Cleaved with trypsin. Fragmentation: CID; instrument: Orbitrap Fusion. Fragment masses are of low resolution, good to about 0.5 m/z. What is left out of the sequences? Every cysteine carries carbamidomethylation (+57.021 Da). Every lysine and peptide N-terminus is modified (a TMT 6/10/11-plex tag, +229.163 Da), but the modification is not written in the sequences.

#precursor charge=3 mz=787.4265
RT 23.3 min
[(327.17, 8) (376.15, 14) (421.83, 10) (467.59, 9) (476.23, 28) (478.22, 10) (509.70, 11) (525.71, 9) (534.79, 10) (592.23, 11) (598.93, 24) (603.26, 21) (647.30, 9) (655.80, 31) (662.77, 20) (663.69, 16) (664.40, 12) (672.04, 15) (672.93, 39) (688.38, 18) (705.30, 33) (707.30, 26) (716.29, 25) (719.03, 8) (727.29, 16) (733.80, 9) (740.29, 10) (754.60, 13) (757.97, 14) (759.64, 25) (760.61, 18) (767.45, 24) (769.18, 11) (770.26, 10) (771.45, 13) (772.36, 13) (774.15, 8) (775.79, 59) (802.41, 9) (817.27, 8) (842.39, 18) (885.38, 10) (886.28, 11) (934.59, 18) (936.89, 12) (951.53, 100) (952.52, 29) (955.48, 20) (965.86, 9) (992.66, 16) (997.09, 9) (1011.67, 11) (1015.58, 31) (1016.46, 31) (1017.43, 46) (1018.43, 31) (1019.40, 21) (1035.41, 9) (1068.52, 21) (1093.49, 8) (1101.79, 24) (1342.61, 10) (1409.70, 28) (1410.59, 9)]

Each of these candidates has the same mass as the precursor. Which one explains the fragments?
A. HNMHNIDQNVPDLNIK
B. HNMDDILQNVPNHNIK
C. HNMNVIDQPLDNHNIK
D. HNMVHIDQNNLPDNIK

The answer is B.

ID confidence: 0.99
Explained peaks: 376.15 y1 | 603.26 y3 | 951.53 y6 | 476.23 y6(2+) | 727.29 b4 | 842.39 b5 | 421.83 b5(2+) | 955.48 b6 | 478.22 b6(2+) | 1068.52 b7 | 534.79 b7(2+) | 598.93 b8(2+) | 655.80 b9(2+) | 1409.70 b10 | 705.30 b10(2+) | 952.52 y6 iso1 | 1410.59 b10 iso1